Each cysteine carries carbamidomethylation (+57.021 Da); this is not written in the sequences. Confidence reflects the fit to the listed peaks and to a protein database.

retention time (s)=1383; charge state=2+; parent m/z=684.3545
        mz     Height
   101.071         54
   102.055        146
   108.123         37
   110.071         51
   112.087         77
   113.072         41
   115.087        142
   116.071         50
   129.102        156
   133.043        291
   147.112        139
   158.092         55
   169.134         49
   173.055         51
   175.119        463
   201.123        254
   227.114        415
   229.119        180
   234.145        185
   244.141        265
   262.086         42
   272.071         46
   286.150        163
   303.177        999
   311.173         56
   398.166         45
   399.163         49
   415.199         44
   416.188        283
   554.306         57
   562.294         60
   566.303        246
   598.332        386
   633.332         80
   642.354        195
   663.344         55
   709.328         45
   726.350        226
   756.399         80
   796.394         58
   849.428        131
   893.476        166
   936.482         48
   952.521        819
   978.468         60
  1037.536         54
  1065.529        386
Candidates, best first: {"GDSRPVNPLEQR": 0.99}
Mods: none; Theoretical neutral mass: 1366.6953 Da; Precursor error: -0.6 ppm; Matched intensity: 61%; Cleavages seen: 7 of 11; Protein match: Bifunctional protein HldE (hldE, Q7AAQ7); Protein positions: 385-396; Taxon: Escherichia coli
Peak identities: 101.071 imm Q, 102.055 imm E, 112.087 imm R-NH3, 158.092 y1-NH3, 173.055 b2, 175.119 y1, 244.141 SR internal, 286.150 y2-NH3, 303.177 y2, 311.173 PVN internal, 399.163 b4-NH3, 416.188 b4, 598.332 y10++, 642.354 y5, 709.328 b7-NH3, 726.350 b7, 756.399 y6, 936.482 b9, 952.521 y8, 1037.536 a10, 1065.529 b10

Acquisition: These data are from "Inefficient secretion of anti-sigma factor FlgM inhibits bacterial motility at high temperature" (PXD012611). Origin (species): Escherichia coli. Sample conditions: run type: fraction series; material: cells; pool: peptides of all growth temperatures (37°C and 42°C); extract: high pH reversed-phase peptide fraction. Protease used: trypsin. The peptides were measured on Q Exactive.